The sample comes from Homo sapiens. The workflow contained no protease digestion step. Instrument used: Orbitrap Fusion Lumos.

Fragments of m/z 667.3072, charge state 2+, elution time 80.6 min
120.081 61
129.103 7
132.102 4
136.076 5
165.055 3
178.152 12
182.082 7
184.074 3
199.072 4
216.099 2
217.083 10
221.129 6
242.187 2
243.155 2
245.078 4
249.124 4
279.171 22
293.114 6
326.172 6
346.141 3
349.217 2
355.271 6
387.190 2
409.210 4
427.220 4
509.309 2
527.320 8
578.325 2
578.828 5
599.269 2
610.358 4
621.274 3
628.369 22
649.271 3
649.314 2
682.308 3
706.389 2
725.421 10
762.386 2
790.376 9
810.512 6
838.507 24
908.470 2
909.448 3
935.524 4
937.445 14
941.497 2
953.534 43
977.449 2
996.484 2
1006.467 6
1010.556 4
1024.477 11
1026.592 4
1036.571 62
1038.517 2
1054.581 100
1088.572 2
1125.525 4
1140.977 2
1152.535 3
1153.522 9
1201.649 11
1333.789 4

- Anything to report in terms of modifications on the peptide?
  None to report.

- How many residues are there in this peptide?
  Number of residues: 10.

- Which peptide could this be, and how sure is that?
  DELREFFSQY
Confidence: confident, 99%

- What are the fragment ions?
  [(182.08, "y1"), (245.08, "b2"), (790.38, "b6"), (937.45, "b7"), (1024.48, "b8"), (1152.54, "b9"), (293.11, "y2-NH3"), (1006.47, "b8-H2O"), (217.08, "a2"), (762.39, "a6"), (909.45, "a7"), (996.48, "a8"), (120.08, "F immonium"), (136.08, "Y immonium")]

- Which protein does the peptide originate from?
  TAR DNA-binding protein 43 (TARDBP, Q13148), residues 205 to 214.

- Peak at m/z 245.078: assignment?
  m/z 245.078 is b2: the first 2 residues (DE), charge 1+.